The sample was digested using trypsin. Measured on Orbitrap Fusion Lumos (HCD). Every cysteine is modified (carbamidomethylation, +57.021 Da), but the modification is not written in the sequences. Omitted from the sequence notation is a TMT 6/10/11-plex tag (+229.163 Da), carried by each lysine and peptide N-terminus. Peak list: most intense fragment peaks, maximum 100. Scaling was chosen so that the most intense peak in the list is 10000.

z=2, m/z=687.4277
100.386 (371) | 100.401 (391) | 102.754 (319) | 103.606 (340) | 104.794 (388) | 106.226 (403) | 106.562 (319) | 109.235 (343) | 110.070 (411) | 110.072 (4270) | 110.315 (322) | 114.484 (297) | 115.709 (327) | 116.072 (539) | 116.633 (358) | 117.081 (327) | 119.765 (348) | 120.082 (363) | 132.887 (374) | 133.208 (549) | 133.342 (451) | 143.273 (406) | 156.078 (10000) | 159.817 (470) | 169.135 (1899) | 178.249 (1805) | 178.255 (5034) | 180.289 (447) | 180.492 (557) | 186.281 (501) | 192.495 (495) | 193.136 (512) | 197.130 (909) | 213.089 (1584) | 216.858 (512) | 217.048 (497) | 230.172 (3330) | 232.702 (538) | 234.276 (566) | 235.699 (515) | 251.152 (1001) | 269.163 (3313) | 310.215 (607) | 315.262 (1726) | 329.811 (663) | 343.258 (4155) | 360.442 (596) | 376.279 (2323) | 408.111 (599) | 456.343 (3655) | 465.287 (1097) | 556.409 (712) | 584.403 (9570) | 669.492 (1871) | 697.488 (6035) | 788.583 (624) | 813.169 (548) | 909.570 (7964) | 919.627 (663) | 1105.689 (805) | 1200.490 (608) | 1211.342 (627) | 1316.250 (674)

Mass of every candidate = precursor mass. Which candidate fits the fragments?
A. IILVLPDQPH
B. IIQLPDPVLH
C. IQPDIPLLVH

Answer: B (IIQLPDPVLH).

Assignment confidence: 0.99
Fragment assignments:
* 110.072 = immonium H
* 156.078 = y1
* 169.135 = int(PV-CO)
* 197.130 = int(PV)
* 213.089 = int(PD)
* 230.172 = cleaved tag
* 251.152 = y2-H2O
* 269.163 = y2
* 310.215 = int(PVL)
* 315.262 = a1
* 343.258 = b1
* 456.343 = b2
* 465.287 = y4
* 556.409 = a3
* 584.403 = b3
* 669.492 = a4
* 697.488 = b4
* 909.570 = b6
* 1105.689 = b8